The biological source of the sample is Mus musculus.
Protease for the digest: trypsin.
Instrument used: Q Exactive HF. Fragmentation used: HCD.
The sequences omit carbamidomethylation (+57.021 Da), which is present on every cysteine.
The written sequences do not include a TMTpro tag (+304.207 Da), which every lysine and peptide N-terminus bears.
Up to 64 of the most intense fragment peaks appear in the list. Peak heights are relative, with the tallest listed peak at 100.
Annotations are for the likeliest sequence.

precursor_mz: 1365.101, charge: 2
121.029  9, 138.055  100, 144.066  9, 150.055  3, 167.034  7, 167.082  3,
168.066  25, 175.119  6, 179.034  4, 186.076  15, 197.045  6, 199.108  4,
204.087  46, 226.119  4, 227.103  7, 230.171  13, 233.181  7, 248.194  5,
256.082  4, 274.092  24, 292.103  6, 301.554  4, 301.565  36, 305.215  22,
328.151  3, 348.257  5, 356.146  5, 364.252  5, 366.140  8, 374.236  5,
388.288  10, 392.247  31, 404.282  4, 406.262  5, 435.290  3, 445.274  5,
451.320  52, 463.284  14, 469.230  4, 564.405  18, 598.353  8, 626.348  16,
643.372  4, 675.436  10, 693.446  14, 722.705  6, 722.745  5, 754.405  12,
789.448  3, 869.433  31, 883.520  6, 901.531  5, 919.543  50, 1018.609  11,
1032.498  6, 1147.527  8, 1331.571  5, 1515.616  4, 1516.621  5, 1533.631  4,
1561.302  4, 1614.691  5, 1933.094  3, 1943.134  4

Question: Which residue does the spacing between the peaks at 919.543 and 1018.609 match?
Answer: For a gap of 99.066, the match is valine (V), with residue mass 99.068.

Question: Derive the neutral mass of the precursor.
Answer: (m/z − 1.00728) × 2 = 2728.187 Da.

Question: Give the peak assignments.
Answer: whole tag 305.215 | internal PEE 356.146 | a1 364.252 | b1 392.247 | a2 435.290 | b2-18 445.274 | y1 451.320 | b2 463.284 | internal PEEL 469.230 | y2 564.405 | a3 598.353 | b3 626.348 | y3-18 675.436 | y3 693.446 | b4 754.405 | b5 869.433 | y5-18 901.531 | y5 919.543 | y6 1018.609 | b6 1032.498 | b7 1147.527 | b9-98 1331.571

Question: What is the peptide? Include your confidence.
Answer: SAYQDYDS[Phospho]DS[Phospho]DVPEELK
Probability: 0.99

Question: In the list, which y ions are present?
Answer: y1, y2, y3, y5 and y6.

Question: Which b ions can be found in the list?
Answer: b1, b2, b3, b4, b5, b6 and b7.

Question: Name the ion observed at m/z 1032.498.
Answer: It is b6 at m/z 1032.498: the first 6 residues (SAYQDY), charge 1+.